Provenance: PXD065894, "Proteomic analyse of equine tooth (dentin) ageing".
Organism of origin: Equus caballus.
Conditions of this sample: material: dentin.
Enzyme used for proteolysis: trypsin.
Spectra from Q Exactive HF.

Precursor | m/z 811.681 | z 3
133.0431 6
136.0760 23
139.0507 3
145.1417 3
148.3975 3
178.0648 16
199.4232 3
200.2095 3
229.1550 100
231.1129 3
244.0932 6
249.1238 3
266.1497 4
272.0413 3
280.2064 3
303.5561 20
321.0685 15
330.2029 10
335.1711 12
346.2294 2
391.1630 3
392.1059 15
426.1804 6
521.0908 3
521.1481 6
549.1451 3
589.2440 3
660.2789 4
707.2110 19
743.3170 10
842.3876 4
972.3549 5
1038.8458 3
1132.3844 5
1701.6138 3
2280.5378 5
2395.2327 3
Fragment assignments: 133.04 (a1) | 136.08 (Y immonium) | 229.16 (y2) | 231.11 (FT-H2O internal) | 244.09 (DQ internal) | 249.12 (FT internal) | 266.15 (PPA internal) | 321.07 (b2) | 330.20 (y3) | 391.16 (FDQ internal) | 392.11 (b3) | 426.18 (PPAC(cam) internal) | 521.15 (b4) | 589.24 (PPAC(cam)Y internal) | 660.28 (PPAC(cam)YA internal) | 707.21 (b6) | 972.35 (b9) | 1132.38 (b10)
Interpretation: C(cam)C(cam)AEADPPAC(cam)YATVFDQFTPL
Confidence: 90%
Formula: C106H153N25O35S3
Calculated mass: 2432.0123 Da
Share of listed intensity explained: 69%
Bonds covered: 8 of 20
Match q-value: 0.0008
Protein match: Albumin (ALB, A0A3Q2I2E9)
Precursor neutral mass: 2432.021 Da